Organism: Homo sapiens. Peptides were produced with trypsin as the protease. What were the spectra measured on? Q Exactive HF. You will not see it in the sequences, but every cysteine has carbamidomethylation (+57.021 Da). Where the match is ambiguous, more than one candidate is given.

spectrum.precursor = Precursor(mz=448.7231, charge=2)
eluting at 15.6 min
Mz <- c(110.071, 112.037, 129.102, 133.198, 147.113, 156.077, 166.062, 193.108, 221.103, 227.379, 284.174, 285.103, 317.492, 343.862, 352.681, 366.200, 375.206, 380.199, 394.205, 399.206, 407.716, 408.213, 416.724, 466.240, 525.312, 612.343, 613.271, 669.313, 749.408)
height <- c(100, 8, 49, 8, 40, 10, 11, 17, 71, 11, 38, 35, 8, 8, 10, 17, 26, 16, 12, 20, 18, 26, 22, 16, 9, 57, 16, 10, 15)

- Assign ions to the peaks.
  y1 = 147.113 | y2 = 284.174 | y4 = 525.312 | y5 = 612.343 | y6 = 749.408 | y6++ = 375.206 | b2 = 285.103 | b5 = 613.271 | y1-H2O = 129.102 | y6-H2O++ = 366.200 | b2-CH4SO = 221.103 | precursor-CH4SO++ = 416.724 | internal-HSLQ = 466.240 | imm H = 110.071

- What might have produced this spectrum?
  M(+15.99)HSLQHK
Confidence: 99%

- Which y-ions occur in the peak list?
  y1, y2, y4, y5 and y6.

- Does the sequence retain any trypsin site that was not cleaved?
  No missed sites.